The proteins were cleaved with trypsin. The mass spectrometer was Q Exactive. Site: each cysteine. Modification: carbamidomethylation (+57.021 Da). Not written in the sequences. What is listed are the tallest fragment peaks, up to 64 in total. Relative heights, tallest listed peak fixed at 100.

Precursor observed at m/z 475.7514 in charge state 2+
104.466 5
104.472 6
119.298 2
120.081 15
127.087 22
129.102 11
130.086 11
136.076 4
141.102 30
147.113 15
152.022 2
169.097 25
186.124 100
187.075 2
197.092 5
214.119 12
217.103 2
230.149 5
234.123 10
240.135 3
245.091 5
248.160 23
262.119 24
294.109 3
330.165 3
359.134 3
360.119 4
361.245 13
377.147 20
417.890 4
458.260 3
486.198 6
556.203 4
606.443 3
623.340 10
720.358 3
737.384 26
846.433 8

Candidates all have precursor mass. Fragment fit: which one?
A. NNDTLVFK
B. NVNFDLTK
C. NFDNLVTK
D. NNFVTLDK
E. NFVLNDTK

B, sequence NVNFDLTK. Series b and y, matched ions: 1 for A, 6 for B, 4 for C, 1 for D and 3 for E.

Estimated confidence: 99%
Peaks accounted for: 186.124 [a(2)], 737.384 [y(6)], 262.119 [internal-NF], 248.160 [y(2)], 377.147 [internal-NFD], 147.113 [y(1)], 120.081 [F immonium], 361.245 [y(3)], 214.119 [b(2)], 129.102 [y(1)-H2O], 130.086 [y(1)-NH3], 623.340 [y(5)], 234.123 [internal-NF-CO], 197.092 [b(2)-NH3], 230.149 [y(2)-H2O], 330.165 [internal-DLT], 720.358 [y(6)-NH3], 458.260 [y(4)-H2O]